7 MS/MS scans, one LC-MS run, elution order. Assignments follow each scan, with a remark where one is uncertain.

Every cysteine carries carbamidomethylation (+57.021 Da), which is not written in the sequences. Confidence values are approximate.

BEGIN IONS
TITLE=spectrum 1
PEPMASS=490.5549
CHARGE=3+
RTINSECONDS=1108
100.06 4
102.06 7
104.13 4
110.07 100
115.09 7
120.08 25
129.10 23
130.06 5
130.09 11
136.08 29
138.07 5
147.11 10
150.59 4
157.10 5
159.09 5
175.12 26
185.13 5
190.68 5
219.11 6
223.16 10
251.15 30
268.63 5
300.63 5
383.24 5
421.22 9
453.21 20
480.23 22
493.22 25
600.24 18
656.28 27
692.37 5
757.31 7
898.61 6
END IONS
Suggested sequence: HLSDM[+15.9949]LTYGCTR (prob. 0.99)
Ion assignments: 110.07 = immonium H, 136.08 = immonium Y, 175.12 = y1, 223.16 = a2, 251.15 = b2, 300.63 = b5^2+, 453.21 = b4, 493.22 = y4, 600.24 = b5, 656.28 = y5

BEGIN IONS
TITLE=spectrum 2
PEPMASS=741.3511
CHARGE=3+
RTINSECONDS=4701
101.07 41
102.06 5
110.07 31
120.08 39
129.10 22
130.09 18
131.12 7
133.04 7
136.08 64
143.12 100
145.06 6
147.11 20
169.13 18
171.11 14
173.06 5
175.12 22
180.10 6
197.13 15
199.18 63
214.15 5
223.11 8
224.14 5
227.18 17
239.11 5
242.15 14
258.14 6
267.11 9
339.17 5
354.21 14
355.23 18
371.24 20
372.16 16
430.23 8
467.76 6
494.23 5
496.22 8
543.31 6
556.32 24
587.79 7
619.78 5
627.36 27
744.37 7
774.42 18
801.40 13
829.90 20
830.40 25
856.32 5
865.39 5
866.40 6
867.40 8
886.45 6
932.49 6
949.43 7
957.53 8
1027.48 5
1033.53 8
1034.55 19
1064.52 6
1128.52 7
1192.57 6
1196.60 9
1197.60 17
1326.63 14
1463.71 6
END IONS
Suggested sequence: GLN[+0.9840]GACSVHEYTGTFAGQPVR (prob. 0.75); GLNGACSVHEYTGTFAGQPVR isolated at M+1 (prob. 0.15)
The 1 Da shift has two readings: isotope or deamidation.
Ion assignments (first sequence): 101.07 = immonium Q, 102.06 = immonium E, 110.07 = immonium H, 120.08 = immonium F, 133.04 = immonium C(cam), 136.08 = immonium Y, 143.12 = a2, 145.06 = internal N[+0.9840]G-CO, 169.13 = internal PV-CO, 171.11 = b2, 173.06 = internal N[+0.9840]G, 175.12 = y1, 197.13 = internal PV, 239.11 = internal HE-CO, 258.14 = a3, 267.11 = internal HE, 354.21 = y3-NH3, 371.24 = y3, 556.32 = y5, 627.36 = y6, 774.42 = y7, 932.49 = y9, 1033.53 = y10, 1196.60 = y11

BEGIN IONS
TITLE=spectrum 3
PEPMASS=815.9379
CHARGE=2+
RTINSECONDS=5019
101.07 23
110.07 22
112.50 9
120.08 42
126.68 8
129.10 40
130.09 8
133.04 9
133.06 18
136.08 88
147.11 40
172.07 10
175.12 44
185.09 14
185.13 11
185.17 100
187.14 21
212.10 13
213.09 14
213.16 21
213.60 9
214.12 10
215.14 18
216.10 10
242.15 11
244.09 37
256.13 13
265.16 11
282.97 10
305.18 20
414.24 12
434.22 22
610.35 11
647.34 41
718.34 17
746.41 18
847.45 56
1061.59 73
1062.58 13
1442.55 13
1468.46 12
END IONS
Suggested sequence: VLGGN[+0.9840]QTLTVNVEGTK (prob. 0.70); VLGGNQ[+0.9840]TLTVNVEGTK (prob. 0.30)
Positional isomers that this scan does not fully resolve.
Ion assignments (first sequence): 101.07 = immonium Q, 129.10 = y1-H2O, 130.09 = y1-NH3, 147.11 = y1, 185.17 = a2, 187.14 = internal TL-CO, 213.16 = b2, 214.12 = internal VN, 215.14 = internal TL, 216.10 = internal N[+0.9840]Q-CO, 244.09 = internal N[+0.9840]Q, 305.18 = y3, 414.24 = internal TVNV, 434.22 = y4, 647.34 = y6, 746.41 = y7, 847.45 = y8, 1061.59 = y10

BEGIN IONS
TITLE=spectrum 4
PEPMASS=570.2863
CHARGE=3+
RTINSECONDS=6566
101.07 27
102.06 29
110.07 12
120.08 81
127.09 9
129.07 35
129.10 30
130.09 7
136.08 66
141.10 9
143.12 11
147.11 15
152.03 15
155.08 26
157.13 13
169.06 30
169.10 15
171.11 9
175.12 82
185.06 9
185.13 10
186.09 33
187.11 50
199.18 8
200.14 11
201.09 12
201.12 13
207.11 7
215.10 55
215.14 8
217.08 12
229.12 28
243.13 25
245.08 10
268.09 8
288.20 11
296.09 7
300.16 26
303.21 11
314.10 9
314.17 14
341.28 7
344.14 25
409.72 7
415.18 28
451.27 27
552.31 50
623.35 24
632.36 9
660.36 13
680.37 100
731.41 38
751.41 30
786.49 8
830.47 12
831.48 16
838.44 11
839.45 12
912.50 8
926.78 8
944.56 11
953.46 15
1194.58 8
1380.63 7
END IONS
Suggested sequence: VDVEALEN[+0.9840]SAGATYIR (prob. 0.99)
Ion assignments: 102.06 = immonium E, 136.08 = immonium Y, 175.12 = y1, 187.11 = a2, 215.10 = b2, 288.20 = y2, 300.16 = internal VEA, 314.17 = b3, 344.14 = internal DVE, 415.18 = internal DVEA, 451.27 = y3, 552.31 = y4, 623.35 = y5, 680.37 = y6, 751.41 = y7, 838.44 = y8, 953.46 = y9

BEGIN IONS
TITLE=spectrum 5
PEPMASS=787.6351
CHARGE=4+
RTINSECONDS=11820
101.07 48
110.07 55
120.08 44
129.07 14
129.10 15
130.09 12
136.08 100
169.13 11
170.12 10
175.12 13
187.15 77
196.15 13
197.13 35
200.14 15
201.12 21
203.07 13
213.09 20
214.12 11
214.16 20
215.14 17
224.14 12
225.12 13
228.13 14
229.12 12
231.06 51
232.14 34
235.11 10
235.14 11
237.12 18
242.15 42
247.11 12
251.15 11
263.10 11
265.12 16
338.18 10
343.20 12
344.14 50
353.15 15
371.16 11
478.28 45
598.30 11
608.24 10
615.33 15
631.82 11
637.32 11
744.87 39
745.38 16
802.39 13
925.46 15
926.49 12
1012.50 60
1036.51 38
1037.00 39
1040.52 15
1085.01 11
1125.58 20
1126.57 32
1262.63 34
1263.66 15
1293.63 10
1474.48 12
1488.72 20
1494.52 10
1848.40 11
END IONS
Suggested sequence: DDIYTLQINPDSAVNPEHLSYFHFVGR (prob. 0.90)
Ion assignments: 101.07 = immonium Q, 110.07 = immonium H, 120.08 = immonium F, 136.08 = immonium Y, 175.12 = y1, 187.15 = internal TL-CO, 197.13 = internal TL-H2O, 200.14 = internal IN-CO, 201.12 = internal LS, 203.07 = a2, 213.09 = internal PD, 214.12 = internal VN, 214.16 = internal LQ-CO, 215.14 = internal TL, 228.13 = internal IN, 229.12 = internal DI, 231.06 = b2, 232.14 = y2, 237.12 = internal YT-CO, 242.15 = internal LQ, 247.11 = internal YT-H2O, 251.15 = internal HL, 265.12 = internal YT, 338.18 = internal HLS, 344.14 = b3, 371.16 = internal PDSA, 478.28 = y4, 598.30 = y5-NH3, 615.33 = y5, 631.82 = y10^2+, 744.87 = y12^2+, 745.38 = y6-NH3, 925.46 = y7, 1012.50 = y8, 1036.51 = y18^2+, 1085.01 = y19-NH3^2+, 1125.58 = y9, 1262.63 = y10, 1488.72 = y12

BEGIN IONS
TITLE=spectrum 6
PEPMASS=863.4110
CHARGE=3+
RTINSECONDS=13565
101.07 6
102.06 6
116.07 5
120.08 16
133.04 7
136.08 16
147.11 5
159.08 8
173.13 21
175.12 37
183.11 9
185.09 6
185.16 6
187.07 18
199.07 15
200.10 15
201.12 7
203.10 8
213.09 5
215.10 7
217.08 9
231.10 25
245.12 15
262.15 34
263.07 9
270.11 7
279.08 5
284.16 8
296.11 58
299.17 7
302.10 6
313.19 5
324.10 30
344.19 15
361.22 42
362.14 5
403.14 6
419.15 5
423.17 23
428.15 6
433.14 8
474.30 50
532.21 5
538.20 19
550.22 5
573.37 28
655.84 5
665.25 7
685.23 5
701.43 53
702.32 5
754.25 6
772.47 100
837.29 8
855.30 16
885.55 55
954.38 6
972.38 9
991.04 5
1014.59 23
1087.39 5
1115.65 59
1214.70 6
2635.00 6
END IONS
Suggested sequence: CYVDM[+15.9949]STVDADTVTELAQVIVSR (prob. 0.99)
Ion assignments: 101.07 = immonium Q, 102.06 = immonium E, 133.04 = a1, 136.08 = immonium Y, 159.08 = internal DA-CO, 173.13 = internal TV-CO, 175.12 = y1, 183.11 = internal TV-H2O, 187.07 = internal DA, 199.07 = internal DT-H2O, 200.10 = internal AQ, 201.12 = internal TV, 203.10 = internal TE-CO, 213.09 = internal TE-H2O, 215.10 = internal VD, 217.08 = internal DT, 231.10 = internal TE, 245.12 = y2-NH3, 262.15 = y2, 263.07 = internal DM[+15.9949], 296.11 = a2, 299.17 = internal AQV, 302.10 = internal DAD, 313.19 = internal LAQ, 324.10 = b2, 344.19 = y3-NH3, 361.22 = y3, 362.14 = internal VDM[+15.9949], 423.17 = b3, 474.30 = y4, 538.20 = b4, 573.37 = y5, 685.23 = b5, 701.43 = y6, 754.25 = b6-H2O, 772.47 = y7, 855.30 = b7-H2O, 885.55 = y8, 954.38 = b8-H2O, 972.38 = b8, 1014.59 = y9, 1087.39 = b9, 1115.65 = y10, 1214.70 = y11

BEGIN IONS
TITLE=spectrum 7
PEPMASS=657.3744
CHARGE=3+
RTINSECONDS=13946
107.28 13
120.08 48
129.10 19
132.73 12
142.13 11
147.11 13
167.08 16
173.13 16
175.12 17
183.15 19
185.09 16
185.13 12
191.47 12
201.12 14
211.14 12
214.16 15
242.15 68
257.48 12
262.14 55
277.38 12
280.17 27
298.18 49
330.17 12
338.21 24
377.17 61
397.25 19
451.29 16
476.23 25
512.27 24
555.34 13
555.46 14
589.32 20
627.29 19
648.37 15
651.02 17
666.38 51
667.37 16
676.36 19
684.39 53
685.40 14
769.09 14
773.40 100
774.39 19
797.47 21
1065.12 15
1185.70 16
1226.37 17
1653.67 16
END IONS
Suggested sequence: QIIISEIISSLPSIVN[+0.9840]DK (prob. 0.99)
Ion assignments: 129.10 = y1-H2O, 147.11 = y1, 167.08 = internal PS-H2O, 173.13 = internal IS-CO, 183.15 = internal LP-CO, 185.09 = internal PS, 201.12 = internal IS, 211.14 = internal LP, 214.16 = a2, 242.15 = b2, 262.14 = y2, 280.17 = internal SLP-H2O, 298.18 = internal SLP, 330.17 = y6-NH3^2+, 338.21 = b3-NH3, 377.17 = y3, 397.25 = internal PSIV, 451.29 = b4-NH3, 476.23 = y4, 512.27 = internal PSIVN[+0.9840], 555.34 = b5, 589.32 = y5, 627.29 = internal PSIVN[+0.9840]D, 666.38 = b6-H2O, 667.37 = b6-NH3, 684.39 = b6, 773.40 = y7, 797.47 = b7

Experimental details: Sample species: Homo sapiens. Digestion protease: trypsin. Ions fragmented via HCD.